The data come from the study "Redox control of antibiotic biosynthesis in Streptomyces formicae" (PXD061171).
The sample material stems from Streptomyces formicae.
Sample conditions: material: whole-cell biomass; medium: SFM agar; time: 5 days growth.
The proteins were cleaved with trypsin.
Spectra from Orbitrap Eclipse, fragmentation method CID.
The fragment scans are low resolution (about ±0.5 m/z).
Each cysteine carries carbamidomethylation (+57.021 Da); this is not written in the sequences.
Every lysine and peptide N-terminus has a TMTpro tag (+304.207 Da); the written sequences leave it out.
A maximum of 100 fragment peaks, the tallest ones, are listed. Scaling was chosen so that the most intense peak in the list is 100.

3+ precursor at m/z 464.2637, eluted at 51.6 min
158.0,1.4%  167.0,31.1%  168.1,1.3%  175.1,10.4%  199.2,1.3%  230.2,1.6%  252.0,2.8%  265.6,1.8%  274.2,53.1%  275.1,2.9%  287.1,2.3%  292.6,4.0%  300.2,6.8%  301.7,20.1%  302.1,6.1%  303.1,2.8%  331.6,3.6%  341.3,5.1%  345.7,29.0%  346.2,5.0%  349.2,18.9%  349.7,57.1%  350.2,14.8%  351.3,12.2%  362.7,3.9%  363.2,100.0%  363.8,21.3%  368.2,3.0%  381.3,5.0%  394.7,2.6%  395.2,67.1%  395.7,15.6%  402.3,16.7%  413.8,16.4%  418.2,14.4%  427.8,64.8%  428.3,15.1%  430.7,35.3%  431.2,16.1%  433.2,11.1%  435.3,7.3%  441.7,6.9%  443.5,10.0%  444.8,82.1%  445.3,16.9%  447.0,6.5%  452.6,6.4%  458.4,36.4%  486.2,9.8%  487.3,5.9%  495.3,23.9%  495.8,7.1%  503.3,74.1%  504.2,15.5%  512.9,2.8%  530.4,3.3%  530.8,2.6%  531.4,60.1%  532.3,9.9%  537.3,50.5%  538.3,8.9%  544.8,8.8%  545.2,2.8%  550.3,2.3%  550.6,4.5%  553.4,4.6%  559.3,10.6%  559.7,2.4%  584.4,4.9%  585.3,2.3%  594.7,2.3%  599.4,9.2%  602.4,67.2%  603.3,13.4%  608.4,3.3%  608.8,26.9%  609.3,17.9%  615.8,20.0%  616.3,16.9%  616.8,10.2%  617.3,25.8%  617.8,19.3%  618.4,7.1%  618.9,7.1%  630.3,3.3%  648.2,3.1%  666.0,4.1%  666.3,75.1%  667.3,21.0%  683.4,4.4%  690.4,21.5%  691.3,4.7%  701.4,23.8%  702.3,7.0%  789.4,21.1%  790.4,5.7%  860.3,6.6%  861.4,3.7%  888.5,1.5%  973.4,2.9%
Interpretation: AGPCVVTQVR
Estimated probability: 99%
Other possibilities: none in contention
Modified residues: only the fixed ones; Molecular formula: C53[13C]7H104N16[15N]2O17S; Error: -2.2 ppm; Matched intensity: 39%; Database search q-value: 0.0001; Taxon: Streptomyces formicae
Explained peaks:
444.8: b6(2+)
503.3: y4
602.4: y5
395.2: b5(2+)
274.2: y2
458.4: precursor-H2O(3+)
608.8: b9(2+)
495.3: b7(2+)
701.4: y6
690.4: b4
789.4: b5
301.7: y5(2+)
402.3: y3
431.2: y7(2+)
504.2: y4 isotope
603.3: y5 isotope
433.2: b2
559.3: b8(2+)
175.1: y1
486.2: y4-NH3 or b7-H2O(2+)
702.3: y6 isotope
790.4: b5 isotope
584.4: y5-H2O
691.3: b4 isotope
530.4: b3
888.5: b6